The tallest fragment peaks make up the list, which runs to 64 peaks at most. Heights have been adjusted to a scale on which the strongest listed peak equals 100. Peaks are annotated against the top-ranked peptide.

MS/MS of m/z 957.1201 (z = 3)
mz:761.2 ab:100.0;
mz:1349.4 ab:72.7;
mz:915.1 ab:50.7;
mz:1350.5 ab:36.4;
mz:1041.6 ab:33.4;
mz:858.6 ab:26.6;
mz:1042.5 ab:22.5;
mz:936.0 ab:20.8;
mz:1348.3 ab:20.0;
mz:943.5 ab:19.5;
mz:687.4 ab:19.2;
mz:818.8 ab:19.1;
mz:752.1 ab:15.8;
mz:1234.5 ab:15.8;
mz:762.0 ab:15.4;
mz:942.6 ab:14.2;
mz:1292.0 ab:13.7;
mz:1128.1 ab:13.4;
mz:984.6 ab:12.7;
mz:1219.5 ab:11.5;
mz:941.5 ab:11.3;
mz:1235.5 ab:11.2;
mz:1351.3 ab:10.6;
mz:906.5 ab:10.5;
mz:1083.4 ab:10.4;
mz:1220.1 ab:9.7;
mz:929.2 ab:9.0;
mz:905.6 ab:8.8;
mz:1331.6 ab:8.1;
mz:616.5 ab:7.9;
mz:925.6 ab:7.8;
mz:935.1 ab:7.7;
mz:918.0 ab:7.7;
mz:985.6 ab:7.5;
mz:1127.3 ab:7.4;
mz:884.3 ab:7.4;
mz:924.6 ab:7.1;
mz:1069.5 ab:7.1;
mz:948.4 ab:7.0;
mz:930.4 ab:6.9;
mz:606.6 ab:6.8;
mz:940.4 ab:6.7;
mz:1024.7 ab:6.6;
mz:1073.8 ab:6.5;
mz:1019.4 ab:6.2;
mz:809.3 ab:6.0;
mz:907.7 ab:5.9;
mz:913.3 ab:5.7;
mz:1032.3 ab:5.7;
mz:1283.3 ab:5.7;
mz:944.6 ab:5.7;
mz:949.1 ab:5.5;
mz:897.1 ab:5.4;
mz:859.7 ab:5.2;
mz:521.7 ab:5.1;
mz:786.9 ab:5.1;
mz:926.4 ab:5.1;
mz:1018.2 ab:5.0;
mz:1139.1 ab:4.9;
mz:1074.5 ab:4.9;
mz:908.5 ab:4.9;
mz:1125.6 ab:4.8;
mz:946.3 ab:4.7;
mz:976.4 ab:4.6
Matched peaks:
  616.5 y5
  687.4 y6
  984.6 y9
  1041.6 y10
  761.2 y15 2+
  818.8 y16 2+
  1349.4 b10
  858.6 b14 2+
  915.1 b15 2+
  943.5 b16 2+
  1292.0 b23 2+
  1348.3 b24 2+
  1331.6 b10-H2O
  1234.5 b9 or y23 2+
  985.6 y9 isotope
  1042.5 y10 isotope
  1350.5 b10 isotope
Peptide matches:
1. (+229.16)-TAGEDC(+125.05)SSEDPPDGLGPSLAEQALR | good
Molecular formula: C116[13C]4H190N31[15N]O47S | Calculated mass: 2868.3286 Da | Precursor mass error: +3.4 ppm | Bond coverage: 9 of 24 | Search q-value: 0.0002 | Protein: GrpE protein homolog 2, mitochondrial (Grpel2, O88396) | Measured neutral mass: 2868.338 Da

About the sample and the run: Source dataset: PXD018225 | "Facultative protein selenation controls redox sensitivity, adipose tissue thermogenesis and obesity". Material from Mus musculus was analysed. Tissue homogenized with TCEP and iodoacetamide or NEM alkylation, LysC/trypsin digestion, C18 SPE; nanoLC C18 180 min gradient, data-dependent MS/MS on Orbitrap (Fusion/Velos), some experiments with TMT SPS-MS3 quantitation. Proteins were subjected to digestion with trypsin. The mass spectrometer used was LTQ Orbitrap Velos, with CID as the fragmentation method. Fragment masses are of low resolution, good to about 0.5 m/z.